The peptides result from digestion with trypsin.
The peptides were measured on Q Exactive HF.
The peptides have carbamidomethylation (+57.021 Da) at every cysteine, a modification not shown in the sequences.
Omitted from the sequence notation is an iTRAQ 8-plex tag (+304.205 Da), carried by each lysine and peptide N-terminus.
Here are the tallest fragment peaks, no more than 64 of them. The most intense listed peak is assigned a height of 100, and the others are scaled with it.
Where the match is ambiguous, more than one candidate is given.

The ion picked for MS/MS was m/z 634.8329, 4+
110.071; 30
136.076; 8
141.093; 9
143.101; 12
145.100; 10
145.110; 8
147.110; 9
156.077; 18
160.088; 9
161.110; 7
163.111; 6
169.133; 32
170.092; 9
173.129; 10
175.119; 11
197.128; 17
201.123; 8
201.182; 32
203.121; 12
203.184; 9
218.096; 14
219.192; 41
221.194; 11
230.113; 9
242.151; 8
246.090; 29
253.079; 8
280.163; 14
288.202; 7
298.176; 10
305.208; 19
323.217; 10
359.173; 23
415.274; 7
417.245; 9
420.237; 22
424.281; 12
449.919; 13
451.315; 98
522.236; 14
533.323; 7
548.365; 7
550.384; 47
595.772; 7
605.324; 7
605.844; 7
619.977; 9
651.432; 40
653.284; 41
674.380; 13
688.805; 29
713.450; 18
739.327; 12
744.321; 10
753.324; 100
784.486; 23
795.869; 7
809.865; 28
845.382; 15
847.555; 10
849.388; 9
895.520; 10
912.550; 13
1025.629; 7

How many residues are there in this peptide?
18 residues long.

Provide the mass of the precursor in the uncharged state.
Subtract 1.00728 from the m/z and multiply the result by 4: 2535.302 Da.

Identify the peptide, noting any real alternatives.
N[Deamidated]GQEN[Deamidated]GHFDAEIAPVTVK
Chance of being right: 0.98

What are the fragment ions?
mz,ion
753.324,b11++
451.315,y1+
550.384,y2+
653.284,b9++
651.432,y3+
169.133,internal PV-CO
110.071,immonium H
688.805,b10++
809.865,b12++
420.237,b1+
197.128,internal PV
845.382,b13++
522.236,b7++
280.163,internal PVT-H2O
424.281,y5++
298.176,internal PVT
173.129,internal VT-CO
744.321,b11-H2O++
847.555,y5+
849.388,b5+
201.123,internal VT
595.772,b8++
605.324,b3+
415.274,y5-H2O++

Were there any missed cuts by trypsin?
Zero.

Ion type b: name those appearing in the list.
b1, b3, b5, b7, b8, b9, b10, b11, b12 and b13.